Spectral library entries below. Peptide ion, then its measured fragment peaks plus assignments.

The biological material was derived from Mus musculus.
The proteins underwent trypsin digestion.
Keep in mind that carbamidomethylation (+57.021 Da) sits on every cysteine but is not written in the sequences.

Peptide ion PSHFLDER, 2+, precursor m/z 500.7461
110.072 61 imm H
120.081 11 imm F
129.102 8
136.076 9
138.066 5
147.113 3
157.097 10 a2
158.092 3 y1-NH3
175.119 26 y1
185.092 6 b2
197.103 3 SH-CO internal
199.180 4
207.088 4 SH-H2O internal
208.072 3
225.098 19 SH internal
257.139 8 HF-CO internal
285.134 11 HF internal
286.154 3 y2-H2O
287.137 3 y2-NH3
304.162 100 y2
322.150 7 b3
372.167 5 SHF internal
400.161 4
408.703 43 y6++
413.695 4
419.188 7 y3
441.224 4 a4
442.206 10
448.206 4
452.219 17 y7++
469.219 5 b4
513.245 14 HFLD internal
532.272 24 y4
591.311 4
600.277 6
679.340 69 y5
697.330 7 b6
816.398 18 y6
885.418 3 y7-H2O
903.431 20 y7
Posterior probability: 0.99

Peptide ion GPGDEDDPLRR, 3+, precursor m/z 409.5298
110.072 23
127.087 24 a2
129.102 96
147.113 8
155.081 8 b2
157.097 7
169.097 8
173.128 8
175.119 33 y1
183.113 13
183.149 11
186.124 21
187.144 10
197.128 9
200.139 15
205.119 14
211.144 7
262.152 12
271.182 71 y4++
272.171 41
305.177 8
316.199 10
316.701 34
328.696 10 y5++
366.705 17
375.234 11
390.522 8 y10+++
421.256 10
422.259 12
450.730 11 y7++
491.238 7
535.343 12
536.754 37 y9++
547.310 8
590.307 18
593.291 8
609.346 10
631.392 27
632.395 100
635.352 10
Posterior probability: 0.99

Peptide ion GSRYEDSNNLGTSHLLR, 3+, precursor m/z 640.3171
110.072 9 imm H
129.102 7
136.076 7 imm Y
175.119 25 y1
201.123 7
229.118 10
269.676 8 y4++
288.203 13 y2
298.140 14
313.192 7 y5++
392.228 9 y7++
401.286 16 y3
439.254 15
474.265 7
503.697 10 b9-NH3++
538.345 20 y4
575.317 10
576.238 7 b5-NH3
593.268 10 b5
625.378 19 y5
628.969 13
634.643 13 precursor-NH3+++
634.974 18 precursor-NH3+++ isotope
646.351 10
692.401 8
708.293 20 b6
726.425 19 y6
765.440 9 y7-H2O
774.411 7
783.446 100 y7
793.432 10
795.324 9 b7
877.500 29
896.530 13 y8
909.369 26 b8
952.511 8
964.535 8
1006.386 9 b9-NH3
1023.408 38 b9
1051.566 9
Posterior probability: 0.99